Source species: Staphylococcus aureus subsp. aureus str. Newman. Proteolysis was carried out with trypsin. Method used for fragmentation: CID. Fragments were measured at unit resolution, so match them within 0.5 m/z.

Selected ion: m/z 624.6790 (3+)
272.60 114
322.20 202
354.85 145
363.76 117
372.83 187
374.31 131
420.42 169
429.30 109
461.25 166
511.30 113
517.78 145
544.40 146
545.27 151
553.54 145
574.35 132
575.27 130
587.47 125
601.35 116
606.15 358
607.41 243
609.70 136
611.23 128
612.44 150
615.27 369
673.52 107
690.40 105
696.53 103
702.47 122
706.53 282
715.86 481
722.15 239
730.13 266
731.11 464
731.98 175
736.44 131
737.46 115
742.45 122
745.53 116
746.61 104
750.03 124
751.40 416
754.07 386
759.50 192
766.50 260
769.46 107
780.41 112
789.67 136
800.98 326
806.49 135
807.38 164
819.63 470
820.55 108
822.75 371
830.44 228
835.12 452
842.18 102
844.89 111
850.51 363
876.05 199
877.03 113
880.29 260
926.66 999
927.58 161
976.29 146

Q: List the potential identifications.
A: ATVVAPNLFEAGQLSGLGK, firm

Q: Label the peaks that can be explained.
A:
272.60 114 ?
322.20 202 ?
354.85 145 ?
363.76 117 ?
372.83 187 ?
374.31 131 y4
420.42 169 ?
429.30 109 ?
461.25 166 y5
511.30 113 ?
517.78 145 ?
544.40 146 ?
545.27 151 ?
553.54 145 ?
574.35 132 y6
575.27 130 ?
587.47 125 ?
601.35 116 ?
606.15 358 ?
607.41 243 ?
609.70 136 ?
611.23 128 ?
612.44 150 ?
615.27 369 ?
673.52 107 ?
690.40 105 ?
696.53 103 ?
702.47 122 y7
706.53 282 b14 2+
715.86 481 y14 2+
722.15 239 ?
730.13 266 ?
731.11 464 ?
731.98 175 ?
736.44 131 ?
737.46 115 ?
742.45 122 y8-NH3 or y15-H2O 2+
745.53 116 ?
746.61 104 ?
750.03 124 b15 2+
751.40 416 y15 2+
754.07 386 ?
759.50 192 y8
766.50 260 b8
769.46 107 ?
780.41 112 ?
789.67 136 ?
800.98 326 y16 2+
806.49 135 ?
807.38 164 ?
819.63 470 ?
820.55 108 ?
822.75 371 ?
830.44 228 y9
835.12 452 b17 2+
842.18 102 ?
844.89 111 ?
850.51 363 y17 2+
876.05 199 ?
877.03 113 ?
880.29 260 ?
926.66 999 ?
927.58 161 ?
976.29 146 ?

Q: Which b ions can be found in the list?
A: b8, b14, b15 and b17.

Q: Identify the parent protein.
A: pyridoxal kinase (thiD, A0A0H3K777), residues 133 to 151.

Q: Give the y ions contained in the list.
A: y4, y5, y6, y7, y8, y9, y14, y15, y16 and y17.